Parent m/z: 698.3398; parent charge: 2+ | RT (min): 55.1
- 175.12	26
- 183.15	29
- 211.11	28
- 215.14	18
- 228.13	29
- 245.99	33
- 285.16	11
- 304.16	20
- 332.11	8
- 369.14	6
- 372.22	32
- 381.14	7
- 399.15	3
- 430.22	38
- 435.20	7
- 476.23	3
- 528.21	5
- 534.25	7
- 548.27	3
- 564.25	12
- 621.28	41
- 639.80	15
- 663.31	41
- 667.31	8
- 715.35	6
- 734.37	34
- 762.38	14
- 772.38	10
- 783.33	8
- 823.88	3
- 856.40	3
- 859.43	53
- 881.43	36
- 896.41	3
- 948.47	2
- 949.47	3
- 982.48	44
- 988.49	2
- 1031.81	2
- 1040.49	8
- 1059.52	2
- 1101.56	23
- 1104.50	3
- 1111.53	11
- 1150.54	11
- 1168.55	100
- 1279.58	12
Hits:
#1 VQGETFLSTEER 99%
Modified residues: none
Molecular formula: C59H94N16O23
Share of listed intensity explained: 52%
Backbone bonds with an ion: 9 of 11
Source protein: Alpha-2-macroglobulin (LOC106580921, A0A1S3NRT6)
Location: 105-116
Organism: Salmo salar
Order not shown by the fragments: V1-Q2, T9-E10
Assignments:
- 175.12	26 [y1]
- 183.15	29 [?]
- 211.11	28 [b2-NH3]
- 215.14	18 [?]
- 228.13	29 [b2]
- 245.99	33 [?]
- 285.16	11 [b3]
- 304.16	20 [y2]
- 332.11	8 [?]
- 369.14	6 [?]
- 372.22	32 [?]
- 381.14	7 [?]
- 399.15	3 [?]
- 430.22	38 [?]
- 435.20	7 [?]
- 476.23	3 [?]
- 528.21	5 [?]
- 534.25	7 [y4]
- 548.27	3 [?]
- 564.25	12 [?]
- 621.28	41 [y5]
- 639.80	15 [y11-H2O++]
- 663.31	41 [?]
- 667.31	8 [?]
- 715.35	6 [?]
- 734.37	34 [y6]
- 762.38	14 [?]
- 772.38	10 [?]
- 783.33	8 [?]
- 823.88	3 [?]
- 856.40	3 [?]
- 859.43	53 [?]
- 881.43	36 [y7]
- 896.41	3 [?]
- 948.47	2 [?]
- 949.47	3 [?]
- 982.48	44 [y8]
- 988.49	2 [?]
- 1031.81	2 [?]
- 1040.49	8 [?]
- 1059.52	2 [?]
- 1101.56	23 [?]
- 1104.50	3 [?]
- 1111.53	11 [y9]
- 1150.54	11 [y10-H2O]
- 1168.55	100 [y10]
- 1279.58	12 [y11-NH3]

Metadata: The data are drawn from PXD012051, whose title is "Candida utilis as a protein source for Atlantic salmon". Biological source: Salmo salar. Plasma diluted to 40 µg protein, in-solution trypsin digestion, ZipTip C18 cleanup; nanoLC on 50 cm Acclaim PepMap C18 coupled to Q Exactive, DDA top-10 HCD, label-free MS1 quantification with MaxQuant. Conditions of this sample: material: blood plasma. Proteins were cut into peptides with trypsin. The data come from Q Exactive.